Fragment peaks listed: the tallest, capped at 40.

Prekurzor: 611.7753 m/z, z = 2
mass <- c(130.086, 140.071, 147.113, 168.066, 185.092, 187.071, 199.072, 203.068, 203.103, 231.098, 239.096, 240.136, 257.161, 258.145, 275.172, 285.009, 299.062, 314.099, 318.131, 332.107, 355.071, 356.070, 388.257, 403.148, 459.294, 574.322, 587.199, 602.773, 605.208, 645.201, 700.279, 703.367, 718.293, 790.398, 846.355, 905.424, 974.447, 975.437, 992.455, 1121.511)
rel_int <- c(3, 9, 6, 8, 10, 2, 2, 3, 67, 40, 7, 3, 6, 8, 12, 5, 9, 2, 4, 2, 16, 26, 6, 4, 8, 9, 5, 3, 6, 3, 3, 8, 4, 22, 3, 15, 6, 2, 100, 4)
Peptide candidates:
- TESDSEDAIQK, probability 0.99
Mods: none
Elemental formula: C48H79N13O24
Theoretical neutral mass: 1221.5361 Da
Matched intensity: 73%
Backbone bonds with an ion: 9 of 10
Neutral mass: 1221.536 Da
Residues the ladder does not order: T1-E2
Annotated peaks: y1-NH3 (130.09) | y1 (147.11) | int. DA (187.07) | int. SD (203.07) | a2 (203.10) | b2 (231.10) | y2-H2O (257.16) | y2-NH3 (258.15) | y2 (275.17) | int. ESD-H2O (314.10) | b3 (318.13) | int. ESD (332.11) | y3 (388.26) | int. SEDA (403.15) | y4 (459.29) | y5 (574.32) | prec-H2O++ (602.77) | y6 (703.37) | y7 (790.40) | y8 (905.42) | y9-H2O (974.45) | y9-NH3 (975.44) | y9 (992.46)

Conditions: Organism of origin: Drosophila melanogaster. Recorded for this sample: strain: S2 cell line; material: cells; extract: anti-HA immunoprecipitate, in-gel digest. The peptides result from digestion with trypsin. Analysis was carried out on Orbitrap Fusion Lumos. Where isotope peaks gave a fragment's charge, it was converted to its singly charged m/z.